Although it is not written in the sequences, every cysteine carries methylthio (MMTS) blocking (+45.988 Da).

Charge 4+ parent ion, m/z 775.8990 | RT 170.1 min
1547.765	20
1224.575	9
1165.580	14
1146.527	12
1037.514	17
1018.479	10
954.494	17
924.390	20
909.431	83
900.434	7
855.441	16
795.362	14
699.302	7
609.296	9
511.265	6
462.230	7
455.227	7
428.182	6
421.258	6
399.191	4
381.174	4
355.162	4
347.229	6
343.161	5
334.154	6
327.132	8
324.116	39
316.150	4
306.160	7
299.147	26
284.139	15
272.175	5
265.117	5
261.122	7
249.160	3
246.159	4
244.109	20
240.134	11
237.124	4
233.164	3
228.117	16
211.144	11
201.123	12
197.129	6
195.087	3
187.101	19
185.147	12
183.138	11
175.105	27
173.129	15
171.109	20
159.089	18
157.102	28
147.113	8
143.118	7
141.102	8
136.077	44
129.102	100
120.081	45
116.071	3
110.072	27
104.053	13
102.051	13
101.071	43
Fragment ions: immonium Q at 101.071 | immonium H at 110.072 | immonium F at 120.081 | a2 at 129.102 | DTV internal at 316.150 | y2 at 324.116 | VQD internal at 343.161 | y7++ at 455.227 | PWVQ internal at 511.265 | y5 at 699.302 | y6-NH3 at 795.362 | y7 at 909.431 | y8 at 1037.514 | y9 at 1165.580 | y12 at 1547.765
Peptide: GVQDTVVGEGTHFLIPWVQKPIIFDCR
Chance of being right: 0.60
Other possibilities: none in contention

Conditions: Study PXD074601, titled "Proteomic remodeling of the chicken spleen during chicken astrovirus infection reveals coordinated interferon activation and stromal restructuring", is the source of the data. The sample comes from Gallus gallus. Sample details: strain: specific-pathogen-free White Leghorn; material: spleen; time: 4 days post-infection. Peptides were generated by digestion with trypsin. Recorded on Q Exactive.